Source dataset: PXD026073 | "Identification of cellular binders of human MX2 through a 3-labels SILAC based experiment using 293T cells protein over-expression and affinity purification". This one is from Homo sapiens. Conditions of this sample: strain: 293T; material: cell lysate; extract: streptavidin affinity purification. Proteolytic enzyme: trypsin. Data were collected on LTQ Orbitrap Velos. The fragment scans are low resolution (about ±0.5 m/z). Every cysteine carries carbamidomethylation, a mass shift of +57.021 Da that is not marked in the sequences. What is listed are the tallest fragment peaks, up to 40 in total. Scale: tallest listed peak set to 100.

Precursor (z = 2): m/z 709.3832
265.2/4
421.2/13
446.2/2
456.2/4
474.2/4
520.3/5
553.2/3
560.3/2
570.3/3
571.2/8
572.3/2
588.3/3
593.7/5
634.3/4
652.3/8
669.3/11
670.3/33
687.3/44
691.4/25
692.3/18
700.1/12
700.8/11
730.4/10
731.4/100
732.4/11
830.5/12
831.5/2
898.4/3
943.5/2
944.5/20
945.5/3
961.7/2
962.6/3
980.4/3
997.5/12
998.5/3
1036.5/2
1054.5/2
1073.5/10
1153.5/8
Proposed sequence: SGSLENVPNVGVNK(+4)
Probability: 99%
Mods: a SILAC label on K14 | Molecular formula: C59H96[2H]4N18O22 | Precursor error: +0.6 ppm | Share of listed intensity explained: 80% | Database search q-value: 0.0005 | Order not fixed by the main ion series: S1-L4, N13-K14
Fragment assignments:
y7: 731.4
b7: 687.3
b7-NH3: 670.3
y9: 944.5
y4: 421.2
y8: 830.5
precursor-H2O^2+: 700.1
b10: 997.5
y7 iso1: 732.4
b7-H2O: 669.3
y10: 1073.5
b12: 1153.5
b6-NH3: 571.2
y5: 520.3
y6: 634.3
b5: 474.2
y2: 265.2
b5-H2O: 456.2
b6: 588.3
b10 iso1: 998.5
y9 iso1: 945.5
b10-NH3: 980.4
b6-H2O: 570.3
b9: 898.4
b11-H2O: 1036.5
a5: 446.2
a6: 560.3
y8 iso1: 831.5
b11: 1054.5
b6-NH3 iso1: 572.3